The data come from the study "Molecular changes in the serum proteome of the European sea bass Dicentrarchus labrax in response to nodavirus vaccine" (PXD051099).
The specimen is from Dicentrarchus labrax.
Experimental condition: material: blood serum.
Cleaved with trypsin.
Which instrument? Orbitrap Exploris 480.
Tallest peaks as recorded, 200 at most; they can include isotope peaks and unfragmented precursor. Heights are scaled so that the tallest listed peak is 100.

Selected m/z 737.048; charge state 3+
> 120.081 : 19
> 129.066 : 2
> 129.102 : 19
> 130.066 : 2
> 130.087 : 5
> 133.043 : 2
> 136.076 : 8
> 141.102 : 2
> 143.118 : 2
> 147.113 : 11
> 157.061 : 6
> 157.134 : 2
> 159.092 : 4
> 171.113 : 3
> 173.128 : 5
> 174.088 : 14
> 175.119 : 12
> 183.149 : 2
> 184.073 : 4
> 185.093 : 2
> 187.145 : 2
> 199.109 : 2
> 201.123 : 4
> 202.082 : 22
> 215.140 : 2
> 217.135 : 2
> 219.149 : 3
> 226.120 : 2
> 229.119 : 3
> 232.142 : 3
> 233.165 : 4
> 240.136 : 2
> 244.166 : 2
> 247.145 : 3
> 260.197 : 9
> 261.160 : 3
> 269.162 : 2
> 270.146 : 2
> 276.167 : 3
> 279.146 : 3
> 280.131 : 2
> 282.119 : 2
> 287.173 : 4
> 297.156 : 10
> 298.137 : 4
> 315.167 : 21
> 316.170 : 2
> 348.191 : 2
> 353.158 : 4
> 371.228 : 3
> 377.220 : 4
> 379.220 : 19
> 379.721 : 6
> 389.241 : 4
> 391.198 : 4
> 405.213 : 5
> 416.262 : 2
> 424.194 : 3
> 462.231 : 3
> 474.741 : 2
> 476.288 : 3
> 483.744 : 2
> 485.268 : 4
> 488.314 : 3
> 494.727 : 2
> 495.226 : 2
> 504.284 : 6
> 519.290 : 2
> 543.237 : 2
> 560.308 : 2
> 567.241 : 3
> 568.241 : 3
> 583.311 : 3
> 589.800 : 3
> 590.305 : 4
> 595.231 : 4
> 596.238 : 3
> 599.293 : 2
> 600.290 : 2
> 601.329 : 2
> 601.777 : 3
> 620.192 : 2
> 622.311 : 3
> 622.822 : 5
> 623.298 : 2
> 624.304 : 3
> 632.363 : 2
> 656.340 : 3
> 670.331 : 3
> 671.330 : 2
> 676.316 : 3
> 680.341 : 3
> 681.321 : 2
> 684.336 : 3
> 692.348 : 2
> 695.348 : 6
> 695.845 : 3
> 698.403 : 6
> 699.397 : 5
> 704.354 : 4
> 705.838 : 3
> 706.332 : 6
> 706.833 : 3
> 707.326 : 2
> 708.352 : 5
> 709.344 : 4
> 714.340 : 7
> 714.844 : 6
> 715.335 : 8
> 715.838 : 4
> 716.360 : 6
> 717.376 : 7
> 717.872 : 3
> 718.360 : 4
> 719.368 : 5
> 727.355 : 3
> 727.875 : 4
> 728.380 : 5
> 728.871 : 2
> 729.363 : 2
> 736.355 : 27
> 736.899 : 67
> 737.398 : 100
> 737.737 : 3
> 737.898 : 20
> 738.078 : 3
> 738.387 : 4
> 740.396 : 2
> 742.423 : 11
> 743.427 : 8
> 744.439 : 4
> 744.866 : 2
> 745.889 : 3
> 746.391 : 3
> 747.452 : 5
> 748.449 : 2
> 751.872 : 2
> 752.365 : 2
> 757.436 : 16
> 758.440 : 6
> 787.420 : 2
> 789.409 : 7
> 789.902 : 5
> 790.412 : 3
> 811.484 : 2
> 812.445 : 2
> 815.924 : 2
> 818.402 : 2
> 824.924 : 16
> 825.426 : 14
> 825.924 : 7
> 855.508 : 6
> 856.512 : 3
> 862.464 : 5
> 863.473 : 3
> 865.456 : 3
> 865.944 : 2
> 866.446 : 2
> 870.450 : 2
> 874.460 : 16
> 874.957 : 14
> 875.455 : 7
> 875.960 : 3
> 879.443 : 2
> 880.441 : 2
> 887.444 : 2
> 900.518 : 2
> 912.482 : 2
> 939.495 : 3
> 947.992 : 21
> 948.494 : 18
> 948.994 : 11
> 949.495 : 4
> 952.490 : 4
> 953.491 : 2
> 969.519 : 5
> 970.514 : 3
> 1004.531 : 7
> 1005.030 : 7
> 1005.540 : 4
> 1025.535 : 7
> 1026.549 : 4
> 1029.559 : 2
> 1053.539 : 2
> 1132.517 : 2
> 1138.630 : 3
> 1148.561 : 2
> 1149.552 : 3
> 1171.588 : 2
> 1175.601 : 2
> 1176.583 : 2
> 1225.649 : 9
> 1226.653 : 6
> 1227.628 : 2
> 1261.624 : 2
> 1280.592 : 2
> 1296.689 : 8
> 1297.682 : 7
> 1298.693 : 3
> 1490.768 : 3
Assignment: NSLFVASGHASLYDMKVELK
Confidence: 99%
Chemical formula: C99H157N25O30S
Calculated monoisotopic mass: 2208.1249 Da
Share of listed intensity explained: 41%
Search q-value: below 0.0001
Neutral mass: 2208.122 Da
Fragment annotation:
120.08  immonium F
129.10  y1-H2O
130.09  y1-NH3
136.08  immonium Y
143.12  int(VA-CO)
147.11  y1
171.11  int(VA)
173.13  int(SL-CO)
174.09  a2
184.07  b2-H2O
201.12  int(SL)
202.08  b2
219.15  int(FV-CO)
229.12  int(VE)
233.17  int(LF-CO)
247.15  int(FV)
260.20  y2
261.16  int(LF)
282.12  int(SGH)
287.17  a3
297.16  b3-H2O
298.14  b3-NH3
315.17  b3
316.17  b3 M+1
348.19  int(SLF)
353.16  int(ASGH)
371.23  y3-H2O
389.24  y3
405.21  int(FVAS)
462.23  b4
483.74  b10-H2O^2
488.31  y4
717.38  y12^2
717.87  y12^2 M+1
719.37  b7
745.89  y13^2
746.39  y13^2 M+1
747.45  y6
748.45  y6 M+1
789.41  y14^2
815.92  y15-H2O^2
824.92  y15^2
825.43  y15^2 M+1
825.92  y15^2 M+2
862.46  y7
863.47  y7 M+1
865.46  y16-H2O^2
865.94  y16-NH3^2
866.45  y16-NH3^2 M+1
874.46  y16^2
874.96  y16^2 M+1
875.46  y16^2 M+2
875.96  y16^2 M+3
947.99  y17^2
948.49  y17^2 M+1
948.99  y17^2 M+2
949.50  y17^2 M+3
1004.53  y18^2
1005.03  y18^2 M+1
1005.54  y18^2 M+2
1025.54  y8
1138.63  y9
1225.65  y10
1226.65  y10 M+1
1296.69  y11
1297.68  y11 M+1
1298.69  y11 M+2
1490.77  y13